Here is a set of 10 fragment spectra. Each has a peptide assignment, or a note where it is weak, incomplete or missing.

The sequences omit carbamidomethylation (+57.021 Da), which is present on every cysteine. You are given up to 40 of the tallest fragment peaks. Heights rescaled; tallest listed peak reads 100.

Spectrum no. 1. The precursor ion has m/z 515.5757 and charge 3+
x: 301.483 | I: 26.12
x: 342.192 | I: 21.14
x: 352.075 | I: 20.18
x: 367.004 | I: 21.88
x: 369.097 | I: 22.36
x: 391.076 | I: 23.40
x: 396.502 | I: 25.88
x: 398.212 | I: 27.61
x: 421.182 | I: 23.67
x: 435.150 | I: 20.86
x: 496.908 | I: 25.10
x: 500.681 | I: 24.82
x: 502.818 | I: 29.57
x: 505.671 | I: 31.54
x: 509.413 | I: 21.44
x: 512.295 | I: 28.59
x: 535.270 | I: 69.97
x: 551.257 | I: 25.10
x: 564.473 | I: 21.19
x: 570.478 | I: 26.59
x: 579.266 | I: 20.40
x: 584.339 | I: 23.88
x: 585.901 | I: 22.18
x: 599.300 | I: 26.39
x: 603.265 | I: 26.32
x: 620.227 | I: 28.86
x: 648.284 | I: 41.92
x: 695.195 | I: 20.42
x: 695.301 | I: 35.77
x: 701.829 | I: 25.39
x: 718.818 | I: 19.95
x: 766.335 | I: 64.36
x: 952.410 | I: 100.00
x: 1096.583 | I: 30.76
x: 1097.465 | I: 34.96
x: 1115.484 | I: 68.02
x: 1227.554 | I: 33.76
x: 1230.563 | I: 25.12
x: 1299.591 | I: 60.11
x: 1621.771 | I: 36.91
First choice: GSTALYWACHGGHK
Est. probability: 0.99
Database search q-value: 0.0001
Peak annotations: 398.212 = y4+, 535.270 = y5+, 695.301 = y6+, 766.335 = y7+, 952.410 = y8+, 1115.484 = y9+, 1299.591 = y11+, 421.182 = int. YWA

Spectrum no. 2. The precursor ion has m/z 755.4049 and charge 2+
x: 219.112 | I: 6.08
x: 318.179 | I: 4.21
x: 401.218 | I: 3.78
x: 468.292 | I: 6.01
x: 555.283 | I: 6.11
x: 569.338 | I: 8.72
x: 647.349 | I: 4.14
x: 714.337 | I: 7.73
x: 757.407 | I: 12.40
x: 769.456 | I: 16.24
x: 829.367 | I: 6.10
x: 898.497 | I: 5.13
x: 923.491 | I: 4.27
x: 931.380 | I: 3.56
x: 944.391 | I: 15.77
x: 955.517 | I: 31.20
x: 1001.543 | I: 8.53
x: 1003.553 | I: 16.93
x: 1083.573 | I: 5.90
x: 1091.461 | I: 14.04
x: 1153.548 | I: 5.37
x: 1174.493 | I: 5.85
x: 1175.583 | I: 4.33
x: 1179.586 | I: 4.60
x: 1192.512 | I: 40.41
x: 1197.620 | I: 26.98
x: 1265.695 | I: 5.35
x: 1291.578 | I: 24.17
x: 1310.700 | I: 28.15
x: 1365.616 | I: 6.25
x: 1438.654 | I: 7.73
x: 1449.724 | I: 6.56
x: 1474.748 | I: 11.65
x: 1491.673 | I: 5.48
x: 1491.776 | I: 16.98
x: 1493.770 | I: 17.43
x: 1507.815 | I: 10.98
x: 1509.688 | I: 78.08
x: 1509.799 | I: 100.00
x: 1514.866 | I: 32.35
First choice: AQINQGESITHALK
Est. probability: 0.99
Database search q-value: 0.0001
Peak annotations: 468.292 = y4+, 569.338 = y5+, 769.456 = y7+, 898.497 = y8+, 955.517 = y9+, 1083.573 = y10+, 1197.620 = y11+, 1310.700 = y12+, 555.283 = b5+, 1509.799 = precursor+

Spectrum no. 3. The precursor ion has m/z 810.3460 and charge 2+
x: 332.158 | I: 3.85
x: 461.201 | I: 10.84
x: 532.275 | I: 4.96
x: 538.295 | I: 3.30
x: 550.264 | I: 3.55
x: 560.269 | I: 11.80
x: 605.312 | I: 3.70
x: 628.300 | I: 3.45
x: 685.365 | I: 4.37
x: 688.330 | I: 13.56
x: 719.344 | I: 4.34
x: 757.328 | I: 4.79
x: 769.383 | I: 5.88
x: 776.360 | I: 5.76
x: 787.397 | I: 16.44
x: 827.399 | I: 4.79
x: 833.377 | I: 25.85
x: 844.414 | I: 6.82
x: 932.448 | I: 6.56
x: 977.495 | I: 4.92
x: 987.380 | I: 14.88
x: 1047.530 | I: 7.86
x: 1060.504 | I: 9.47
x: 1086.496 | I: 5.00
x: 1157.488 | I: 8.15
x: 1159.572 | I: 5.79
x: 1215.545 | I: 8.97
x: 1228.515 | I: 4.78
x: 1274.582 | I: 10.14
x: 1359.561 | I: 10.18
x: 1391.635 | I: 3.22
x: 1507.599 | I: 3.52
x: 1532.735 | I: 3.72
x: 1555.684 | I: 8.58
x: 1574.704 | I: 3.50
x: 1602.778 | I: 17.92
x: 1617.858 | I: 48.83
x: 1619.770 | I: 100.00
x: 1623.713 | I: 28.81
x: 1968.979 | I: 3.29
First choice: LM[+15.9949]MAGIDDCYTSAR
Est. probability: 0.85
Also possible: LMM[+15.9949]AGIDDCYTSAR - 0.05
Too few site-determining ions to place the modification firmly.
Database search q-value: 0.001
Peak annotations, assuming the first: 757.328 = y6+, 987.380 = y8+, 1157.488 = y10+, 1228.515 = y11+, 1359.561 = y12+

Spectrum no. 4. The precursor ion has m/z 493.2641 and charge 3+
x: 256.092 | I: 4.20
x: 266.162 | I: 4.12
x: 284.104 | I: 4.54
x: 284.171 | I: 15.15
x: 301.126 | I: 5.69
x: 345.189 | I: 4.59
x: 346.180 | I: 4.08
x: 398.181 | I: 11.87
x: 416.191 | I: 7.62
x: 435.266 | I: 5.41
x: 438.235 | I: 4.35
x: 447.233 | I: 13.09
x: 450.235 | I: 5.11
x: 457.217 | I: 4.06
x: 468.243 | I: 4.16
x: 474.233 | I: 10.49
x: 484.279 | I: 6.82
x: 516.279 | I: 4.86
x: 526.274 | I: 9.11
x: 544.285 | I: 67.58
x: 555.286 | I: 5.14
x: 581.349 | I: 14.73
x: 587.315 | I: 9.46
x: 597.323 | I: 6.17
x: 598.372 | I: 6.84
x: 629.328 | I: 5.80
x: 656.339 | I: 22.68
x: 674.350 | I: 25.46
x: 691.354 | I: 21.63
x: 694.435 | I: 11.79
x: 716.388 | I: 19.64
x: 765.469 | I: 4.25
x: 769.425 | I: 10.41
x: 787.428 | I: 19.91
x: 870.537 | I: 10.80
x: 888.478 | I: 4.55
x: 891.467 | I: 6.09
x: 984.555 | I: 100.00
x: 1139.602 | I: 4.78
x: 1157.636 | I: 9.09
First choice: AFT[-18.0106]ATLSLFPYHK
Est. probability: 0.40
Also possible: AFTAT[-18.0106]LSLFPYHK - 0.40
Too few site-determining ions to place the modification firmly.
Peak annotations, assuming the first: 284.171 = y2+, 447.233 = y3+, 544.285 = y4+, 691.354 = y5+, 346.180 = y5++, 891.467 = y7+, 474.233 = b5+, 587.315 = b6+, 674.350 = b7+, 787.428 = b8+, 266.162 = y2-H2O+, 526.274 = y4-H2O+, 656.339 = b7-H2O+, 769.425 = b8-H2O+, 301.126 = int. YH, 398.181 = int. PYH

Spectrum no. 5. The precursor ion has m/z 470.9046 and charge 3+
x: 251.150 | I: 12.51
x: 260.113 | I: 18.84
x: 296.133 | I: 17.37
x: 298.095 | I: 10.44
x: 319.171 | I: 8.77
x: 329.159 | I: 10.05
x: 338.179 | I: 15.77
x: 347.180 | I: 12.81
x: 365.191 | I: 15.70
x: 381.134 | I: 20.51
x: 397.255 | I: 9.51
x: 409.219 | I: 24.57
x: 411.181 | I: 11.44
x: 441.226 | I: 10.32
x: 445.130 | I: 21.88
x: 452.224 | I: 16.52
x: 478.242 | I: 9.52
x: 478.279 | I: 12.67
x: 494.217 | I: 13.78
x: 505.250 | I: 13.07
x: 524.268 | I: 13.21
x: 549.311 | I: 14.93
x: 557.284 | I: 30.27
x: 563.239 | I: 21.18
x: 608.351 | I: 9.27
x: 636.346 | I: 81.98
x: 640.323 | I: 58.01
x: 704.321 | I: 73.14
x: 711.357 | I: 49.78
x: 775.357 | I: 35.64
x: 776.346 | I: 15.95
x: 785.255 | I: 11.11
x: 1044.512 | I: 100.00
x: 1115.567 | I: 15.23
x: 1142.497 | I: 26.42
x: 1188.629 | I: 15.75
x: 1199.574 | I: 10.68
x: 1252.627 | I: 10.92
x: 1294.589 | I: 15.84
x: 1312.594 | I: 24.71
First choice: ASHLNLAM[+15.9949]CHLK
Est. probability: 0.99
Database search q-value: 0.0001
Peak annotations: 397.255 = y3+, 557.284 = y4+, 704.321 = y5+, 775.357 = y6+, 1115.567 = y9+, 1252.627 = y10+, 296.133 = b3+, 409.219 = b4+, 636.346 = b6+, 640.323 = y5-CH4SO+, 711.357 = y6-CH4SO+, 1188.629 = y10-CH4SO+, 505.250 = b5-H2O+, 608.351 = a6+, 338.179 = int. SHL, 365.191 = int. HLN, 411.181 = int. CHL, 445.130 = int. M[+15.9949]CH, 452.224 = int. SHLN, 478.279 = int. HLNL

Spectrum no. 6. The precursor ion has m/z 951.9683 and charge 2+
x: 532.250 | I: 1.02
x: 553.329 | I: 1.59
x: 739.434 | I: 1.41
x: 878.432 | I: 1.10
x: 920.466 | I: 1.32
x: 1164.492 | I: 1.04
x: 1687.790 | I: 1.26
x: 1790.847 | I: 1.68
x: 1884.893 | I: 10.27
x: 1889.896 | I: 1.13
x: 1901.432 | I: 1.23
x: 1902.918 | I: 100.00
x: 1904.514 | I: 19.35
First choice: LPTLQSVETELCYNVH
Est. probability: 0.60
Peak annotations: 532.250 = y4+, 1164.492 = y9+, 553.329 = b5+, 739.434 = b7+, 1902.918 = precursor+

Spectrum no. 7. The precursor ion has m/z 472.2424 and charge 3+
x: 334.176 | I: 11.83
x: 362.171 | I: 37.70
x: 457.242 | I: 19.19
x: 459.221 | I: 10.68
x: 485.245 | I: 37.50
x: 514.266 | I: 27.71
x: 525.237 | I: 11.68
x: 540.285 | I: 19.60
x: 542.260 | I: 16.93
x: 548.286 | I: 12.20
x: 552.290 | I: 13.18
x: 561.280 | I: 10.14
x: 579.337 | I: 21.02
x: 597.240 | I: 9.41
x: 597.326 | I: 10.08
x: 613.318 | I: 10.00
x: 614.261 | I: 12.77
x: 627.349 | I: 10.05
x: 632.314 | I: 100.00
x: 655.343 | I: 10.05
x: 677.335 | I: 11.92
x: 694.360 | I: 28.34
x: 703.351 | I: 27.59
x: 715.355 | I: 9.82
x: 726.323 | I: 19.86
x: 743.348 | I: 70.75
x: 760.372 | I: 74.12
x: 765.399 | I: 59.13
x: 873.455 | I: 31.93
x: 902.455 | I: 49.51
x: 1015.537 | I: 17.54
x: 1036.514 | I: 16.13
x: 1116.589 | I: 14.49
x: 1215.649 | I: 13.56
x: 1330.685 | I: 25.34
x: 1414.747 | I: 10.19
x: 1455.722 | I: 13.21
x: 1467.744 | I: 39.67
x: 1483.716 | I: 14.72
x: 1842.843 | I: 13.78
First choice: GQ[-17.0265]PIYIQFSNHK
Est. probability: 0.35
Peak annotations: 485.245 = y4+, 632.314 = y5+, 760.372 = y6+, 873.455 = y7+, 1036.514 = y8+, 542.260 = b5+, 655.343 = b6+, 743.348 = y6-NH3+, 362.171 = b4-NH3+, 525.237 = b5-NH3+, 514.266 = a5+, 627.349 = a6+

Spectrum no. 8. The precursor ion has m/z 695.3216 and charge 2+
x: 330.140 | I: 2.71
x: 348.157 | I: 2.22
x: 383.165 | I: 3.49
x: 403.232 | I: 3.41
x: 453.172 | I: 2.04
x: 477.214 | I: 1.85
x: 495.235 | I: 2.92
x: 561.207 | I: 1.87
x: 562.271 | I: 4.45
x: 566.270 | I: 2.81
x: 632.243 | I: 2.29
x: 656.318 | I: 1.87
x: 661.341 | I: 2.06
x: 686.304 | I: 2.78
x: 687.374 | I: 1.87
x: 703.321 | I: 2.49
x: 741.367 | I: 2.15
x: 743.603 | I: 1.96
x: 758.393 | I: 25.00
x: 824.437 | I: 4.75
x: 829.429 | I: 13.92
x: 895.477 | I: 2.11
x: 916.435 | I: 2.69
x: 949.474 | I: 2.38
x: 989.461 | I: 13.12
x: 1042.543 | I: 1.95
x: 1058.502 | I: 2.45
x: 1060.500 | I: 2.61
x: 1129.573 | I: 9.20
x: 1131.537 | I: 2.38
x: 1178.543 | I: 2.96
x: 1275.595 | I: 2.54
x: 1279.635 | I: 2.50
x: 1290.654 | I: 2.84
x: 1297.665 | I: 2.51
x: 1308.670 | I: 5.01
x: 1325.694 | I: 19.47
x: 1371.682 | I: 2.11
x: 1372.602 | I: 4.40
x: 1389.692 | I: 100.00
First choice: GGGSAACAPVSHYR
Est. probability: 0.99
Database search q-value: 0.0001
Peak annotations: 562.271 = y4+, 661.341 = y5+, 758.393 = y6+, 829.429 = y7+, 989.461 = y8+, 495.235 = y8++, 1060.500 = y9+, 1131.537 = y10+, 566.270 = y10++, 1275.595 = y12+, 330.140 = b5+, 561.207 = b7+, 632.243 = b8+, 741.367 = y6-NH3+, 383.165 = b6-H2O+

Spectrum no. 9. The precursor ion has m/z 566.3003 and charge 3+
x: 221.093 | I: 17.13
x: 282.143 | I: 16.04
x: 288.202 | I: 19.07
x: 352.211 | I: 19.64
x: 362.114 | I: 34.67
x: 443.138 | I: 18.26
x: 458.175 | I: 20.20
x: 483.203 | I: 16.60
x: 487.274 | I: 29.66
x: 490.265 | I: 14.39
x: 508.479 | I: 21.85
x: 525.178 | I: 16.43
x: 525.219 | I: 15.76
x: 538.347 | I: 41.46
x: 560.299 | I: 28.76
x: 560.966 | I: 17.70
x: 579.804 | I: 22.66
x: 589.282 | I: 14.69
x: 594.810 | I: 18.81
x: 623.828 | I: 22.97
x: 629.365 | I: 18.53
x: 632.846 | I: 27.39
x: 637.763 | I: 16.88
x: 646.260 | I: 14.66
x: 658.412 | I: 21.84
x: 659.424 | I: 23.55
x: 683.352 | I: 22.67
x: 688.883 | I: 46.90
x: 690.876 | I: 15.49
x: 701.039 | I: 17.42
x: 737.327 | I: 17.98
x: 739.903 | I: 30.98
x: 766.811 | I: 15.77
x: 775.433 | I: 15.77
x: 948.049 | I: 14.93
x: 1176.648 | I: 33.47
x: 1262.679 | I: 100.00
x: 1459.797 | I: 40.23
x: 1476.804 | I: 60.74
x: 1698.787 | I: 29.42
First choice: unknown

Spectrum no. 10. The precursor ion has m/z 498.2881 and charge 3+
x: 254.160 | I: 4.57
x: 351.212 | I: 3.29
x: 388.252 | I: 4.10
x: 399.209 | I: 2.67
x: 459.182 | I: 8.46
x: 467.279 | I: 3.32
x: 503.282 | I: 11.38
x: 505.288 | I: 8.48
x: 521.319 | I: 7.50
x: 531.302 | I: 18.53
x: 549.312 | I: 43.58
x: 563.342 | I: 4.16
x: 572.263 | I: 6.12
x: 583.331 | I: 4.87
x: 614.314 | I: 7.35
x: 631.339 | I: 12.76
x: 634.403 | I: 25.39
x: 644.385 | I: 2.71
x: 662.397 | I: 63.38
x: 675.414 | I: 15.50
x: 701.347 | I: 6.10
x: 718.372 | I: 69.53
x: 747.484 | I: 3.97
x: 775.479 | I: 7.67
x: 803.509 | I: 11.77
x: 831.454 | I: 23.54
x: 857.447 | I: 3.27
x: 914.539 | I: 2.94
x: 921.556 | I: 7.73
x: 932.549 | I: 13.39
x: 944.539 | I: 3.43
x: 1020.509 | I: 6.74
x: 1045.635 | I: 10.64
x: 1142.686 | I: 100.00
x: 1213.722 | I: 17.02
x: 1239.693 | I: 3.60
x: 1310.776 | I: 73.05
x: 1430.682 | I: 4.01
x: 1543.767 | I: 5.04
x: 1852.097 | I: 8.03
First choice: PRPPTLLSQDQIK
Est. probability: 0.99
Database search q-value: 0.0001
Peak annotations: 388.252 = y3+, 503.282 = y4+, 631.339 = y5+, 718.372 = y6+, 831.454 = y7+, 944.539 = y8+, 1239.693 = y11+, 254.160 = b2+, 351.212 = b3+, 549.312 = b5+, 662.397 = b6+, 775.479 = b7+, 614.314 = y5-NH3+, 701.347 = y6-NH3+, 531.302 = b5-H2O+, 644.385 = b6-H2O+, 521.319 = a5+, 634.403 = a6+, 747.484 = a7+, 459.182 = int. SQDQ

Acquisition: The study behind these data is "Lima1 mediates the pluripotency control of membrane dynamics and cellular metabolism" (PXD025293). Sampled organism(s): Mus musculus. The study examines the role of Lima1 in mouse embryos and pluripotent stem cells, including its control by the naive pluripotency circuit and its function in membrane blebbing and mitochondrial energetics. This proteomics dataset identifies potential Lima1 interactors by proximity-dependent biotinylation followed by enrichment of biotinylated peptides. The protein sample was treated with trypsin for digestion. Mass spectrometer used: timsTOF Pro. Fragment m/z values are singly charged equivalents where a charge could be assigned, and as recorded otherwise.